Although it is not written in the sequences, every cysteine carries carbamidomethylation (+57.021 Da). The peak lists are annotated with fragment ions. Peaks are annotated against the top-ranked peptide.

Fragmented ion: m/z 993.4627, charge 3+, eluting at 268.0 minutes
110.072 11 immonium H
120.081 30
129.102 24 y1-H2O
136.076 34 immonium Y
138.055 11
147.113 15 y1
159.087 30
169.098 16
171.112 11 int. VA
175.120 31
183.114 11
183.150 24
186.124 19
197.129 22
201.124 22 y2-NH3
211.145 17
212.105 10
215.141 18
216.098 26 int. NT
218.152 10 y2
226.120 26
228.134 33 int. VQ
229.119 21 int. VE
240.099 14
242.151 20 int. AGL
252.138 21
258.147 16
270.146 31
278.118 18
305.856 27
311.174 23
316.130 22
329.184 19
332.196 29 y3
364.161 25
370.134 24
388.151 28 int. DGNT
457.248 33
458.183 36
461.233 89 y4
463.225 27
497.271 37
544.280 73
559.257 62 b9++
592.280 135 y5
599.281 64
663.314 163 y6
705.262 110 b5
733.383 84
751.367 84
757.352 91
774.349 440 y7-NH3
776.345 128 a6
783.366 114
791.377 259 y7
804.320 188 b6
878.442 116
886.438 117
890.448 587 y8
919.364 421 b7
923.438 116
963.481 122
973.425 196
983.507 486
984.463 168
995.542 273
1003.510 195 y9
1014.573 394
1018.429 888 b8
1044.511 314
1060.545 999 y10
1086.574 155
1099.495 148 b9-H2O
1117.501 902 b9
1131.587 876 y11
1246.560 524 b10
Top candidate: AYDW(diox)HVDVVEDGNTDVAGLVQAMENAK - 0.85
Modified residues: dioxidation on W4
Formula: C127H192N34O47S
Mass error: +8.8 ppm
Share of listed intensity explained: 67%
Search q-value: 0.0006
Order not fixed by the main ion series: A1-H5, D11-V16

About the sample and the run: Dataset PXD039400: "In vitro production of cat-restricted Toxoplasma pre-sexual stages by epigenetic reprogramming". Species in the dataset: Homo sapiens and Toxoplasma gondii RH. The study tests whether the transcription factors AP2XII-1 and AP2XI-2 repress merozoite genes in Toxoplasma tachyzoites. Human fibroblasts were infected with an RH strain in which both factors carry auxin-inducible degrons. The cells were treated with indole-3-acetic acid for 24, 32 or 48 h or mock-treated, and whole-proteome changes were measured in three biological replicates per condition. Sample conditions: strain: RH AP2XII-1 mAID / AP2XI-2 mAID; material: infected human foreskin fibroblast cells; genotype: AP2XII-1 and AP2XI-2 conditional double knockdown (auxin-inducible degron); treatment: indole-3-acetic acid (AP2 depletion); time: 48 h; medium: DMEM with 10% fetal bovine serum. enzyme=trypsin. Note that the instrument was Q Exactive HF.